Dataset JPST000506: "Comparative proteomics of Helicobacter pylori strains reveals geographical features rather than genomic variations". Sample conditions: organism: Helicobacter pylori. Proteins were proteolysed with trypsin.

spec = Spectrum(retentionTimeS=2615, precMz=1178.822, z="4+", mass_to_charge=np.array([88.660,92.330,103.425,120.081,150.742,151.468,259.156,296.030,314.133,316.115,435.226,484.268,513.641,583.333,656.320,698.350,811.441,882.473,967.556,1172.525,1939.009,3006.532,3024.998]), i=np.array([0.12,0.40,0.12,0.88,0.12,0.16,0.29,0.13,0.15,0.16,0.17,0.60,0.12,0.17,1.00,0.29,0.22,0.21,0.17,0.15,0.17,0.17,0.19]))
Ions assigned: 967.56 y6, 259.16 b1 +[iTRAQ4plex]-N, 484.27 b3 +PQ, 583.33 b4 +V, 698.35 b5 +D, 811.44 b6 +I, 882.47 b7 +A, 314.13 int PSE, 316.12 int AED, 120.08 F immonium
Rank 1: [iTRAQ4plex]-NPQVDIAEDNAFFPSEYSLSQYTSPVSDLDGVDYPK[iTRAQ4plex]PYR
Posterior probability: 0.60
Also possible: other (confidence 0.40)
Neutral mass: 4711.259 Da